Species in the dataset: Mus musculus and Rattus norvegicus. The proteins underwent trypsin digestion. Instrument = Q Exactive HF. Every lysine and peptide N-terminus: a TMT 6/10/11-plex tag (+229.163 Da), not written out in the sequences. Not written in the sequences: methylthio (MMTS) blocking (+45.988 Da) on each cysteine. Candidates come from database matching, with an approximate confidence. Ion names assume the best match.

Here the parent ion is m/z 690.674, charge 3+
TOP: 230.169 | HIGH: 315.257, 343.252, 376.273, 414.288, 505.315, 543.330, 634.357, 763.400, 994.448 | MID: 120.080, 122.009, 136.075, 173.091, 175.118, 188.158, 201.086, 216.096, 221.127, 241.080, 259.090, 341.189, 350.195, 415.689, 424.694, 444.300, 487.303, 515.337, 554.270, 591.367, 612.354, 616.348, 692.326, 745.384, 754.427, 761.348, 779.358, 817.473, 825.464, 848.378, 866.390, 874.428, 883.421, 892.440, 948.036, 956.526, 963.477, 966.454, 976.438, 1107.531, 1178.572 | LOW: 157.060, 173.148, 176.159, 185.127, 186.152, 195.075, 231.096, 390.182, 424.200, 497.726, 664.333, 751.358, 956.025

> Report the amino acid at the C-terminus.
Lysine, written K.

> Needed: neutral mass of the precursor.
Neutral mass = 3 × (m/z − 1.00728) = 2069.000 Da.

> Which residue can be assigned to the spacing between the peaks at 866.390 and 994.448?
A gap of 128.058 fits glutamine (Q), residue mass 128.059.

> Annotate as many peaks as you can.
internal-AE-CO (173.091), internal-LA (185.127), internal-AE (201.086), internal-SQ (216.096), tag ion (230.169), internal-EE-CO (231.096), internal-EE-H2O (241.080), internal-EE (259.090), a1 (315.257), b1 (343.252), y1 (376.273), b2 (414.288), y2-H2O (487.303), y2 (505.315), a3 (515.337), b3 (543.330), y3-H2O (616.348), y3 (634.357), a4 (664.333), b4 (692.326), y4-H2O (745.384), a5 (751.358), b5-H2O (761.348), y4 (763.400), b5 (779.358), b6-H2O (848.378), b6 (866.390), y5-H2O (874.428), y5 (892.440), y6 (963.477), a7 (966.454), b7-H2O (976.438), b7 (994.448), b8 (1107.531), b9 (1178.572)

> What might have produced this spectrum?
IAECSSQLAEEEEK, probability 99%

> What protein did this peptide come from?
Myosin-10 (Myh10, Q61879, Mus musculus), residues 1008 to 1021; the same sequence is also encoded elsewhere (other genes: 1).

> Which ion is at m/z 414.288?
The ion b2 gives the peak at m/z 414.288; it corresponds to the first 2 residues (IA), charge 1+.